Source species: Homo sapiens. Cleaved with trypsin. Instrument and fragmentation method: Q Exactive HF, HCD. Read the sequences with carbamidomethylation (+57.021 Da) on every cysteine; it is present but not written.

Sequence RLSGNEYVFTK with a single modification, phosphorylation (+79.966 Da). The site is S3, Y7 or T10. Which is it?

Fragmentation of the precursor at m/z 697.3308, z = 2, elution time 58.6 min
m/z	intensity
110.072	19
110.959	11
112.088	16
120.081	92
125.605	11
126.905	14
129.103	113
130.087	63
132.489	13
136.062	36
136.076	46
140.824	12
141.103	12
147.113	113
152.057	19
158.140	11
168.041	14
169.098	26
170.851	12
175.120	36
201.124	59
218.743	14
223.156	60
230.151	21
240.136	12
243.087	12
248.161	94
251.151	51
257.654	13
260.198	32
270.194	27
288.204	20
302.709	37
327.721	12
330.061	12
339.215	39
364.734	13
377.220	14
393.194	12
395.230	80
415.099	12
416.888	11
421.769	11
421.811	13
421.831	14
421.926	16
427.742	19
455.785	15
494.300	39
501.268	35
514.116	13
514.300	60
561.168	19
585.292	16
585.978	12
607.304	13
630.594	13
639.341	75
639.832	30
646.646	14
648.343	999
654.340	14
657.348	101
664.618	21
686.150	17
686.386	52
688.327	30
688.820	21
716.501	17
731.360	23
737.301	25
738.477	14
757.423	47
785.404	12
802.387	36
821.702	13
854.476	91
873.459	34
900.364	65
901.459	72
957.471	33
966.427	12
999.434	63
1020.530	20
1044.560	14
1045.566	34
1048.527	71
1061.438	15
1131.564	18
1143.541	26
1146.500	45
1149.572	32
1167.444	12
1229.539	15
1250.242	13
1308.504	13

Agreement with b6 at 737.301 and y8 at 957.471 is found for S3 but not for Y7. The assignment to S3 agrees with y2 at 248.161, y3 at 395.230 and b7 at 900.364, while the assignment to T10 does not. The site is S3: RLS[+79.9663]GNEYVFTK.

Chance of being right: 99%
Marked peaks: 147.113: y1, 248.161: y2, 395.230: y3, 494.300: y4, 957.471: y8, 270.194: b2, 737.301: b6, 900.364: b7, 999.434: b8, 1146.500: b9, 129.103: y1-H2O, 130.087: y1-NH3, 230.151: y2-H2O, 377.220: y3-H2O, 339.215: b3-H3PO4, 802.387: b7-H3PO4, 901.459: b8-H3PO4, 1048.527: b9-H3PO4, 1149.572: b10-H3PO4, 1229.539: b10-H2O, 648.343: precursor-H3PO4²⁺, 688.327: precursor-H2O²⁺, 688.820: precursor-NH3²⁺, 112.088: R-NH3 immonium, 120.081: F immonium, 136.076: Y immonium